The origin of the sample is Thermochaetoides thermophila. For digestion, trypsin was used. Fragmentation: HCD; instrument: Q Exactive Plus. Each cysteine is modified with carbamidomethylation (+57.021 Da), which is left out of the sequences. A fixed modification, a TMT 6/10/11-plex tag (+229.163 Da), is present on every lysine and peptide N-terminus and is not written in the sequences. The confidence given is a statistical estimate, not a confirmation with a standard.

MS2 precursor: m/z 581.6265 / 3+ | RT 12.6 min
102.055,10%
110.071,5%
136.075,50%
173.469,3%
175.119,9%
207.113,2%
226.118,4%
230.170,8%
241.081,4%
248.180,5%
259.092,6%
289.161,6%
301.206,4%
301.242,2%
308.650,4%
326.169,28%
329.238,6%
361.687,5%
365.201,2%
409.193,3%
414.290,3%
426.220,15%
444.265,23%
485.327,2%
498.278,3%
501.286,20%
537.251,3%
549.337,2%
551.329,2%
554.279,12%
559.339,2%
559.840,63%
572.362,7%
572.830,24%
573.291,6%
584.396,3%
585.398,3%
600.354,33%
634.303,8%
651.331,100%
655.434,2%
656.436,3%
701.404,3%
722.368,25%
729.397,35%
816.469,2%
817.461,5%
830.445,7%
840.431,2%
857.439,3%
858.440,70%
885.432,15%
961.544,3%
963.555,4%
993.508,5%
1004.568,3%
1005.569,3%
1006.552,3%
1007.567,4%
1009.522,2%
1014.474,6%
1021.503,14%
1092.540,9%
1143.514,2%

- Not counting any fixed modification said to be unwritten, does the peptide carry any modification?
  Yes. Present: deamidation on N2.

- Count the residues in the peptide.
  Residue count: 13.

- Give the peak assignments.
  175.119 y1, 289.161 y2, 426.220 y3, 554.279 y4, 651.331 y5, 326.169 y5++, 722.368 y6, 361.687 y6++, 885.432 y7, 1014.474 y8, 1143.514 y9, 329.238 b1, 444.265 b2, 501.286 b3, 600.354 b4, 729.397 b5, 858.440 b6, 1021.503 b7, 1092.540 b8, 409.193 y3-NH3, 537.251 y4-NH3, 634.303 y5-NH3, 840.431 b6-H2O, 301.242 a1, 572.362 a4, 701.404 a5, 830.445 a6, 993.508 a7, 226.118 PQ internal, 241.081 EE-H2O internal, 259.092 EE internal, 102.055 E immonium, 110.071 H immonium, 136.075 Y immonium, 230.170 intact tag

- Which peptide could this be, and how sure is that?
  VN[+0.9840]GVEEYAPQHNR
Posterior probability: 99%

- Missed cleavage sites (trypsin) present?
  No.

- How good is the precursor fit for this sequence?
  The theoretical value, m/z 581.6268, yields a relative error of -0.6 ppm.

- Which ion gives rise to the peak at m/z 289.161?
  The peak at m/z 289.161 is assigned to y2, which represents the last 2 residues (NR), charge 1+.